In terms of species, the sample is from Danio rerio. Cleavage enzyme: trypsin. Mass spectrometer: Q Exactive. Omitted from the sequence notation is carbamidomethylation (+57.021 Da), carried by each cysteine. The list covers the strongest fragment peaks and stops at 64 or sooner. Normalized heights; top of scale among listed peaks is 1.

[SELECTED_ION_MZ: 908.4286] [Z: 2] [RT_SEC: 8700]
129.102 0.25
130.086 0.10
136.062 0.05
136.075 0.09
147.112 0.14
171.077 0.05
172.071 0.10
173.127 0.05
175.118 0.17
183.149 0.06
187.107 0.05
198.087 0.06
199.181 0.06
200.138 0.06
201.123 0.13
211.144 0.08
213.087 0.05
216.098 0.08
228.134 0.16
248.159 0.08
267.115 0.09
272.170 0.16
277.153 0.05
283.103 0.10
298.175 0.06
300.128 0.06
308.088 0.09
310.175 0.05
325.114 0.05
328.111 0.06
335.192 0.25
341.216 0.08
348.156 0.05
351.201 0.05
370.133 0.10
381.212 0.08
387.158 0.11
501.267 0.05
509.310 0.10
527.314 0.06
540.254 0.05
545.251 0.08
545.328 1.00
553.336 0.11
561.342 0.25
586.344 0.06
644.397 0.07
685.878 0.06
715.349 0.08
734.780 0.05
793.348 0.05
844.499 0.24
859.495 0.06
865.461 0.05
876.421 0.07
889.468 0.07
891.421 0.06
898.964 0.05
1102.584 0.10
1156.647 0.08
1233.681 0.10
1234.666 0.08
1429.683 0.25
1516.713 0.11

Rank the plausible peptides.
GNQSPDDGWNTVPISTK (almost certain)

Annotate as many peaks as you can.
y1 147.112, y2 248.159, y3 335.192, y5 545.328, y6 644.397, y8 859.495, y10 1102.584, y13 1429.683, y13^2+ 715.349, y14 1516.713, b2 172.071, b3 300.128, b4 387.158, y1-H2O 129.102, y1-NH3 130.086, y5-H2O 527.314, b3-NH3 283.103, b4-NH3 370.133, int. TV-CO 173.127, int. PI-CO 183.149, int. QS-H2O 198.087, int. TV 201.123, int. PI 211.144, int. PD 213.087, int. QS 216.098, int. TVP 298.175, int. PDD 328.111

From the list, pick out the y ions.
y1, y2, y3, y5, y6, y8, y10, y13 and y14.

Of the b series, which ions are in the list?
b2, b3 and b4.

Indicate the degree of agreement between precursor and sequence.
Calculated m/z: 908.4290; error: -0.5 ppm.